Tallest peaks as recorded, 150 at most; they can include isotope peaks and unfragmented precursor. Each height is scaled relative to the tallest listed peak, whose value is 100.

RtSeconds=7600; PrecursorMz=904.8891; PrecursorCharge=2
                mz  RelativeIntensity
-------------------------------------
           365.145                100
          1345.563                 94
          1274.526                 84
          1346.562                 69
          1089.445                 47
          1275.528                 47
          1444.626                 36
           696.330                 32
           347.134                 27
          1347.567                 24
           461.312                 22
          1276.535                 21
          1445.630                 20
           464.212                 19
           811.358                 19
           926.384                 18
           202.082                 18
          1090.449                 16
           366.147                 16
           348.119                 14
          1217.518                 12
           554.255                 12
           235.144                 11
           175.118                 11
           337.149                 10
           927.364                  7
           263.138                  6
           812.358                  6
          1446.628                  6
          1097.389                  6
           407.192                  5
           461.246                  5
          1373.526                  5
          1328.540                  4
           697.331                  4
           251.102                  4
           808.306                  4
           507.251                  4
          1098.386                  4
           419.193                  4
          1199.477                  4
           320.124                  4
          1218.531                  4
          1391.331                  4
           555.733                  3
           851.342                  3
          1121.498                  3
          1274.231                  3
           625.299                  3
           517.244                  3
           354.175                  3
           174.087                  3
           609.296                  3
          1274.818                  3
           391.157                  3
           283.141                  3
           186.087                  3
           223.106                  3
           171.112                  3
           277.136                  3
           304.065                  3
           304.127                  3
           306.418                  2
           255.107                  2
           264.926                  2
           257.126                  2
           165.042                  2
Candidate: NSYVAGQYDDAASYQ(+0.98)R
How sure: near certain, 99%
Modifications: deamidation on Q15 | Molecular formula: C77H109N21O30 | Precursor mass error: -0.7 ppm | Cleavages seen: 11 of 15 | Measured neutral mass: 1807.764 Da
Peaks accounted for: 365.145 b3 | 1345.563 y12 | 1274.526 y11 | 1346.562 y12 13C | 1089.445 y9 | 1275.528 y11 13C | 1444.626 y13 | 696.330 y6 | 347.134 b3-H2O | 1347.567 y12 13C2 | 1276.535 y11 13C2 | 1445.630 y13 13C | 464.212 b4 | 811.358 y7 | 926.384 y8 | 202.082 b2 | 1090.449 y9 13C | 366.147 b3 13C | 348.119 b3-NH3 | 554.255 y4 | 235.144 int. YV-CO | 175.118 y1 | 337.149 a3 | 263.138 int. YV | 812.358 y7 13C | 1446.628 y13 13C2 | 1328.540 y12-NH3 | 697.331 y6 13C | 251.102 int. SY | 625.299 y5 | 517.244 b5-H2O | 174.087 a2 | 186.087 int. GQ | 223.106 int. SY-CO | 171.112 int. VA | 257.126 int. AGQ

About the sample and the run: Sample species: Homo sapiens. Digestion was done with trypsin. Fragmentation | HCD.